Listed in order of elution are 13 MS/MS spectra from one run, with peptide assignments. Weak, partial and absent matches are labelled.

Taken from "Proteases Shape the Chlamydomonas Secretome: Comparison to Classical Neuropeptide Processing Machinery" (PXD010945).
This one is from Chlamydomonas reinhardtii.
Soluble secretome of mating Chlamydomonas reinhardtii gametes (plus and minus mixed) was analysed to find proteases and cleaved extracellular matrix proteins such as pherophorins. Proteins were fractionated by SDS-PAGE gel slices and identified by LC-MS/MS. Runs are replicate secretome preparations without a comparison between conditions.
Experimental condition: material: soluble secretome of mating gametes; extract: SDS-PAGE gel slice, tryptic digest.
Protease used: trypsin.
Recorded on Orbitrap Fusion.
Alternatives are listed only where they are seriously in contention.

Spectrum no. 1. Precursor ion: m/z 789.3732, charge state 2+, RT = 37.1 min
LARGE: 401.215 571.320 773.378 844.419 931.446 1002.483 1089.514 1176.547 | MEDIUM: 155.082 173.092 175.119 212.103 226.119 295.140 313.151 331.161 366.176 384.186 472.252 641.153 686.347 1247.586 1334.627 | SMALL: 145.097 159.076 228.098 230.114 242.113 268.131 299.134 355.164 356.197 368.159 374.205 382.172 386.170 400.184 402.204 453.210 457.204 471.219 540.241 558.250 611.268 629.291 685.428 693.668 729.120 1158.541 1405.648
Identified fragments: no assignments
Best candidate: no confident match

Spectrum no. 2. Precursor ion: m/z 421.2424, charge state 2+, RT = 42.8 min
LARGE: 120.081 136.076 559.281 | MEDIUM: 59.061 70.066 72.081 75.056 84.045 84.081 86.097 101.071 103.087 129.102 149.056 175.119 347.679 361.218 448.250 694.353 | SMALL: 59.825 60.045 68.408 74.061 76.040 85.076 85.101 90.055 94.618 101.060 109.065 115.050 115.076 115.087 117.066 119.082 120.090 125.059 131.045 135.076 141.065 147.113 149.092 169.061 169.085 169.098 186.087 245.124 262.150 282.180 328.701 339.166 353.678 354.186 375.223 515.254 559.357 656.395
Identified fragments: no assignments
Best candidate: no peptide assigned

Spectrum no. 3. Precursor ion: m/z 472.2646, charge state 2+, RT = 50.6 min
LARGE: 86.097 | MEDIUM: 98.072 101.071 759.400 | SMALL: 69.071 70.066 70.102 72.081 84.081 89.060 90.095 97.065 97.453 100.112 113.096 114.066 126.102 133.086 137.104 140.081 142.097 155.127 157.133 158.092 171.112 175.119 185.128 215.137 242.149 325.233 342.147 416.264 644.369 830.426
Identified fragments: {"y1": 175.12, "y3": 416.26, "y5": 644.37, "y6": 759.40, "y7": 830.43, "b2": 185.13, "y1-NH3": 158.09, "a2": 157.13, "int. LQ": 242.15, "imm(V)": 72.08, "imm(L/I)": 86.10, "imm(Q)": 101.07}
Best candidate: IADEVLQR [moderate]

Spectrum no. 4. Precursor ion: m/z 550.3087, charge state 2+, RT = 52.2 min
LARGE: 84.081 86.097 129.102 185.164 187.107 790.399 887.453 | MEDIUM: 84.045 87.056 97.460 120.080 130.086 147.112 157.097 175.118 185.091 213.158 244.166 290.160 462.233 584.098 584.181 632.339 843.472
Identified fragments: {"y1": 175.12, "y4": 462.23, "y6": 632.34, "y8": 790.40, "y9": 887.45, "b2": 213.16, "a2": 185.16, "int. PS-CO": 157.10, "int. PS": 185.09, "imm(E-H2O)": 84.05, "imm(L/I)": 86.10}
Best candidate: VLPSAAVASER [strong]
Intensity explained: 56%
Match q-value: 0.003
Protein's organism: Chlamydomonas reinhardtii
Order taken from the database: V1-L2, S4-A5, A6-V7, A8-E10

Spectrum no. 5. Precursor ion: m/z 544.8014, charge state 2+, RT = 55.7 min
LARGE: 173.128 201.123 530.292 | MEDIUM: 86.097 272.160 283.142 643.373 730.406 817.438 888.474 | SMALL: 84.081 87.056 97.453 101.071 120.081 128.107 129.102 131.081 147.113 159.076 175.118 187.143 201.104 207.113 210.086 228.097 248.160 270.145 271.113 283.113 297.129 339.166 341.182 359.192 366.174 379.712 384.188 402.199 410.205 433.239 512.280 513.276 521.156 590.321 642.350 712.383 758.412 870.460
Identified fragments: no assignments
Best candidate: unidentified

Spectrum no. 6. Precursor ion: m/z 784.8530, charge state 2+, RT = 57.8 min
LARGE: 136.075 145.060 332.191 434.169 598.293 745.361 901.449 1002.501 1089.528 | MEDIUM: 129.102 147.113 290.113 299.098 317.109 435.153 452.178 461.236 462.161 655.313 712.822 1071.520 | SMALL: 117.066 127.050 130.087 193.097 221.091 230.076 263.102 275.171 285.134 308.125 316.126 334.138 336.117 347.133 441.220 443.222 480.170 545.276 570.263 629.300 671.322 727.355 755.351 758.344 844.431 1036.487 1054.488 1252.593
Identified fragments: no assignments
Best candidate: unknown

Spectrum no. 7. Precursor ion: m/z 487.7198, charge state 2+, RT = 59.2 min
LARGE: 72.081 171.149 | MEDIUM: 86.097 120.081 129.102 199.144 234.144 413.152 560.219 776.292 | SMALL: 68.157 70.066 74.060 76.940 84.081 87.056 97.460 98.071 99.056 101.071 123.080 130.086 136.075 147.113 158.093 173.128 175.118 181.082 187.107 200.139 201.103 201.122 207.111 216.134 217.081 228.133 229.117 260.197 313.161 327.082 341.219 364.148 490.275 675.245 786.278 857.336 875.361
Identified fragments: no assignments
Best candidate: no confident match

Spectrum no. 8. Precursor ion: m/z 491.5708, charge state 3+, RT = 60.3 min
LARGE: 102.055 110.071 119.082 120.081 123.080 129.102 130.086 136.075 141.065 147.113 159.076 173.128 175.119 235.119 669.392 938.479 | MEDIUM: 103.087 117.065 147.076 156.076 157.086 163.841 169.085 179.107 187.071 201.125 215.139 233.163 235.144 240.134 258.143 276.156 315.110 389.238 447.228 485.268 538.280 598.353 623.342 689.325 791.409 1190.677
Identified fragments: no assignments
Best candidate: unknown

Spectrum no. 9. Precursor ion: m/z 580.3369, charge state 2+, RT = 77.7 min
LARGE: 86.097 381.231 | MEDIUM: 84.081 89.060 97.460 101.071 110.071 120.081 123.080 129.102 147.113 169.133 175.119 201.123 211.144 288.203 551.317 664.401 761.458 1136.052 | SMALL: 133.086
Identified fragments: no assignments
Best candidate: not identified

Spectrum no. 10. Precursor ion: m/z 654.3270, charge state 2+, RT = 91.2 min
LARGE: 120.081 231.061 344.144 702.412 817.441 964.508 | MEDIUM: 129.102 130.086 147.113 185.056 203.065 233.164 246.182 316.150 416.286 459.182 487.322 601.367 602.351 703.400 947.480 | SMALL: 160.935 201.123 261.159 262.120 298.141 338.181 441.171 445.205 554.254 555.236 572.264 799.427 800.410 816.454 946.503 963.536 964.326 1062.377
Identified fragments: no assignments
Best candidate: unknown

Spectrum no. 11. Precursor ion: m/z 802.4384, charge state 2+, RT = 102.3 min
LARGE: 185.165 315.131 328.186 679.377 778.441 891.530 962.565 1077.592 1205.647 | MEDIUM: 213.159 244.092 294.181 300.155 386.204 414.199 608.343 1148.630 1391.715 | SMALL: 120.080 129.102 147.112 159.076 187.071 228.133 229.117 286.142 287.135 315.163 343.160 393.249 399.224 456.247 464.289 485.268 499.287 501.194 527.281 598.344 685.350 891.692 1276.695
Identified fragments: no assignments
Best candidate: no peptide assigned

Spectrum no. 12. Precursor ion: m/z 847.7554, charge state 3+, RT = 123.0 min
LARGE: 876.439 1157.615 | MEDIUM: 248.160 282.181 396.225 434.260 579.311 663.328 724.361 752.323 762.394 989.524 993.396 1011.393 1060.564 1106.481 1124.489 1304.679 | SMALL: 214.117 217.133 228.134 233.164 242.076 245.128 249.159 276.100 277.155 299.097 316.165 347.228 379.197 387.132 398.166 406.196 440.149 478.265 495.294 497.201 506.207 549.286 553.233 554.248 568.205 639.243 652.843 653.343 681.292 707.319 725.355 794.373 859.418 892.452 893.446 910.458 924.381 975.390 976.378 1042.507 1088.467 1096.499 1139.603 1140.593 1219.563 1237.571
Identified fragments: no assignments
Best candidate: no reliable match

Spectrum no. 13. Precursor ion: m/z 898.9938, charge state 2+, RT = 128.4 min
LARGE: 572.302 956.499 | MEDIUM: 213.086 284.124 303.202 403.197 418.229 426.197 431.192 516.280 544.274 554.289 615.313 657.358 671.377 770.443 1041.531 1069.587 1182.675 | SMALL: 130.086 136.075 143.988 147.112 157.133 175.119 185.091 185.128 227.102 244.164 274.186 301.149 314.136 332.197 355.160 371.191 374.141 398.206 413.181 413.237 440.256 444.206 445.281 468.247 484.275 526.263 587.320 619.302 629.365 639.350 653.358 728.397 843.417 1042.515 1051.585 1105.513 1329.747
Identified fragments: no assignments
Best candidate: no confident match